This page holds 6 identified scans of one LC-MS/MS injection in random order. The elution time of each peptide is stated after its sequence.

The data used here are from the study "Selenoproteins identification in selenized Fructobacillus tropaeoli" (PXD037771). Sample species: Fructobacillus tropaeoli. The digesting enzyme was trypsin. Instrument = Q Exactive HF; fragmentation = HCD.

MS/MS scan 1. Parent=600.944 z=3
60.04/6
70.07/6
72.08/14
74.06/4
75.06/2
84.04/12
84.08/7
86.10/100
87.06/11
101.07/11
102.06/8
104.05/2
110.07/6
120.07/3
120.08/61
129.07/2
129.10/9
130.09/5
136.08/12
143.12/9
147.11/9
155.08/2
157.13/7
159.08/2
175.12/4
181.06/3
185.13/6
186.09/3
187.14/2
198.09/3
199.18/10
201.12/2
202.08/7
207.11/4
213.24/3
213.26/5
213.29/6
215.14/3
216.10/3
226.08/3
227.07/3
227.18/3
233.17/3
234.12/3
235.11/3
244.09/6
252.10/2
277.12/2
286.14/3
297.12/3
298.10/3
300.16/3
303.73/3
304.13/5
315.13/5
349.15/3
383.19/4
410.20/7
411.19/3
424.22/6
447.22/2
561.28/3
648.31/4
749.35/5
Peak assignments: 147.11 y1, 74.06 y1 2+, 424.22 y3, 561.28 y4, 648.31 y5, 749.35 y6, 244.09 b2, 315.13 b3, 129.10 y1-H2O, 130.09 y1-NH3, 226.08 b2-H2O, 227.07 b2-NH3, 297.12 b3-H2O, 298.10 b3-NH3, 410.20 b4-H2O, 411.19 b4-NH3, 101.07 a1, 216.10 a2, 157.13 int. AL-CO, 185.13 int. AL, 202.08 int. SN, 207.11 int. FS-CO, 235.11 int. FS, 277.12 int. FE, 300.16 int. DAL, 349.15 int. FSN, 447.22 int. DALF, 60.04 immonium S, 84.04 immonium E-H2O, 84.08 immonium K-NH3, 86.10 immonium L/I, 87.06 immonium N, 102.06 immonium E, 110.07 immonium H, 120.08 immonium F, 136.08 immonium Y
Proposed sequence: QDALFSNFETSHNYK, probability 99%
Retention time: 45.7 min

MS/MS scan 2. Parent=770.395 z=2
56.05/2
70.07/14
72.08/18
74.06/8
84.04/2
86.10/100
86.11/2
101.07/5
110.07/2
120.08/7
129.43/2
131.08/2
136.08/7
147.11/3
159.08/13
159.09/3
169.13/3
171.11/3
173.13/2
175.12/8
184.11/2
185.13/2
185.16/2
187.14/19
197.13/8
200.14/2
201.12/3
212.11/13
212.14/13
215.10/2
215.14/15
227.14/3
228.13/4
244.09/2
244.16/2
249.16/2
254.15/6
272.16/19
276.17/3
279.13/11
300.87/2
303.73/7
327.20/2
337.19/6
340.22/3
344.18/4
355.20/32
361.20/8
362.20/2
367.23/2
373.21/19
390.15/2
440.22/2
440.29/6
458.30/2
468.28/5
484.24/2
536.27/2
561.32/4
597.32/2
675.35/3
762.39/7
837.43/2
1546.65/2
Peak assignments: 175.12 y1, 361.20 y2, 561.32 y4, 675.35 y5, 762.39 y6, 159.08 b2, 272.16 b3, 373.21 b4, 344.18 y2-NH3, 254.15 b3-H2O, 355.20 b4-H2O, 468.28 b5-H2O, 74.06 a1, 131.08 a2, 244.16 a3, 171.11 int. GL, 173.13 int. SI-CO, 187.14 int. LT-CO, 197.13 int. LT-H2O, 201.12 int. SI, 215.14 int. LT, 84.04 immonium E-H2O, 86.10 immonium L/I, 136.08 immonium Y, 159.09 immonium W
Proposed sequence: TGLTIEYSNSIWR, probability 99%
Retention time: 56.7 min

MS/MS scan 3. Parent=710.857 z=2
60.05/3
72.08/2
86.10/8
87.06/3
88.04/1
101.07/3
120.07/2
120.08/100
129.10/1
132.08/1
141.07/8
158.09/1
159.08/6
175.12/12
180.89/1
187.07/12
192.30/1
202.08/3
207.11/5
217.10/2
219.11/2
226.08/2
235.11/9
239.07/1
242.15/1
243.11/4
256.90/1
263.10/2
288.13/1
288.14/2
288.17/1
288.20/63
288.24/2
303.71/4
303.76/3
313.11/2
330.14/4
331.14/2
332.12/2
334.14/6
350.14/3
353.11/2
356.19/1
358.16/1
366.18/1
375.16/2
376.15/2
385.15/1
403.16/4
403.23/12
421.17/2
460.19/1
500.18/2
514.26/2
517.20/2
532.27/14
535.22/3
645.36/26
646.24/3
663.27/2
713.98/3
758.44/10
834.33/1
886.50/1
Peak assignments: 175.12 y1, 288.20 y2, 403.23 y3, 532.27 y4, 645.36 y5, 758.44 y6, 886.50 y7, 187.07 b2, 334.14 b3, 421.17 b4, 535.22 b5, 158.09 y1-NH3, 514.26 y4-H2O, 403.16 b4-H2O, 517.20 b5-H2O, 646.24 b6-NH3, 159.08 a2, 202.08 int. SN, 207.11 int. FS-CO, 217.10 int. FS-H2O, 235.11 int. FS, 242.15 int. QL, 243.11 int. NQ, 263.10 int. DF, 330.14 int. SNQ, 332.12 int. DFS-H2O, 350.14 int. DFS, 356.19 int. NQL, 358.16 int. LED, 60.05 immonium S, 86.10 immonium L/I, 87.06 immonium N, 88.04 immonium D, 101.07 immonium Q, 120.08 immonium F
Proposed sequence: ADFSNQLLEDLR, probability 99%
Retention time: 58.9 min

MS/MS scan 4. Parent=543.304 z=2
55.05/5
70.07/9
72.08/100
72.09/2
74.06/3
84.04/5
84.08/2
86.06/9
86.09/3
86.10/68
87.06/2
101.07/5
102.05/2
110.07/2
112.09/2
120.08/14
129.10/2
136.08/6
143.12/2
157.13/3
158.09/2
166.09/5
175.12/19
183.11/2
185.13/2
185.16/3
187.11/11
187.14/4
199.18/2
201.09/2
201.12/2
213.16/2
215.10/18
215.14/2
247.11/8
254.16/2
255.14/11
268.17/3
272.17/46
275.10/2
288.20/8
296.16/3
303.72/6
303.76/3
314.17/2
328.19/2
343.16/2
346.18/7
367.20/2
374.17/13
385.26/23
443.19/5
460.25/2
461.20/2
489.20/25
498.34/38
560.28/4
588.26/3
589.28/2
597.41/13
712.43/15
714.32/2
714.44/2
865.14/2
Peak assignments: 175.12 y1, 272.17 y2, 385.26 y3, 498.34 y4, 597.41 y5, 712.43 y6, 275.10 b2, 374.17 b3, 489.20 b4, 588.26 b5, 158.09 y1-NH3, 255.14 y2-NH3, 84.04 a1, 247.11 a2, 346.18 a3, 461.20 a4, 185.16 int. VL-CO, 187.11 int. VD-CO, 213.16 int. VL, 215.10 int. VD, 314.17 int. VDV, 328.19 int. DVL, 70.07 immonium P, 72.08 immonium V, 86.10 immonium L/I, 101.07 immonium Q, 112.09 immonium R-NH3, 136.08 immonium Y
Proposed sequence: (-17.03)-QYVDVLIPR, probability 99%
Retention time: 66.2 min

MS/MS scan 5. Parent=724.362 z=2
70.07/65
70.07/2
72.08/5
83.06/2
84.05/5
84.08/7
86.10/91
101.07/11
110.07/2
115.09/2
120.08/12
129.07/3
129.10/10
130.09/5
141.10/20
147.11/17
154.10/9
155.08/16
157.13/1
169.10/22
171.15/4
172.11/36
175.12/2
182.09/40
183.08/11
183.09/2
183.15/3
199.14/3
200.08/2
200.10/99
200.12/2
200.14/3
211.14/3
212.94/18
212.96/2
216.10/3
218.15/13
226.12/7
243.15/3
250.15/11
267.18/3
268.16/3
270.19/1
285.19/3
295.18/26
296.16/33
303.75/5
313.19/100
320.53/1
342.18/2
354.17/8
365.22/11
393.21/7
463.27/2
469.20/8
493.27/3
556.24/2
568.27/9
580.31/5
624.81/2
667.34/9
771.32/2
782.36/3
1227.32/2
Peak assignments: 147.11 y1, 218.15 y2, 365.22 y3, 493.27 y4, 580.31 y5, 667.34 y6, 782.36 y7, 568.27 y11 2+, 624.81 y12 2+, 200.10 b2, 313.19 b3, 129.10 y1-H2O, 130.09 y1-NH3, 200.14 y2-H2O, 182.09 b2-H2O, 183.08 b2-NH3, 295.18 b3-H2O, 296.16 b3-NH3, 393.21 b4-NH3, 463.27 b5-H2O, 101.07 a1, 172.11 a2, 285.19 a3, 129.07 int. AG, 141.10 int. PA-CO, 169.10 int. PA, 183.15 int. LP-CO, 211.14 int. LP, 216.10 int. SQ, 226.12 int. PAG, 354.17 int. PAGQ, 469.20 int. PAGQD, 70.07 immonium P, 84.05 immonium Q-NH3, 84.08 immonium K-NH3, 86.10 immonium L/I, 120.08 immonium F, 183.09 b2-H2O isotope
Proposed sequence: QALPAGQDSSQFAK, probability 99%
Retention time: 33.7 min

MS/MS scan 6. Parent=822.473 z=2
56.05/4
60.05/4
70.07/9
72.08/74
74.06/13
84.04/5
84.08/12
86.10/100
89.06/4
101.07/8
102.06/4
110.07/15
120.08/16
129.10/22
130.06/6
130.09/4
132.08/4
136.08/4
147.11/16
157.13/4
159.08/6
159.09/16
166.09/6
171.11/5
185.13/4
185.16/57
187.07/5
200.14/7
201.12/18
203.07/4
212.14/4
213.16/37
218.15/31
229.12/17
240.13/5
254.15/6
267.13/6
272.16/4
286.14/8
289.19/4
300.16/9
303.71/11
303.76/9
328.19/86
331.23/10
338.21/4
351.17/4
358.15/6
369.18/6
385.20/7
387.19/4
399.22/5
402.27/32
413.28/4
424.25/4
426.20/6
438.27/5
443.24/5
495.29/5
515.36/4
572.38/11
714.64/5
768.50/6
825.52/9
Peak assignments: 147.11 y1, 218.15 y2, 331.23 y3, 402.27 y4, 515.36 y5, 572.38 y6, 768.50 y8, 825.52 y9, 213.16 b2, 328.19 b3, 129.10 y1-H2O, 130.09 y1-NH3, 200.14 y2-H2O, 201.12 y2-NH3, 185.16 a2, 157.13 int. IA-CO, 159.08 int. GT, 171.11 int. LG, 185.13 int. IA, 229.12 int. LD, 254.15 int. GPV, 272.16 int. LGT, 286.14 int. DLG, 387.19 int. DLGT, 399.22 int. LDLG, 438.27 int. PVGIA, 70.07 immonium P, 72.08 immonium V, 74.06 immonium T, 84.08 immonium K-NH3, 86.10 immonium L/I, 136.08 immonium Y
Proposed sequence: VLDLGTGYGPVGIAIAK, probability 99%
Retention time: 60.8 min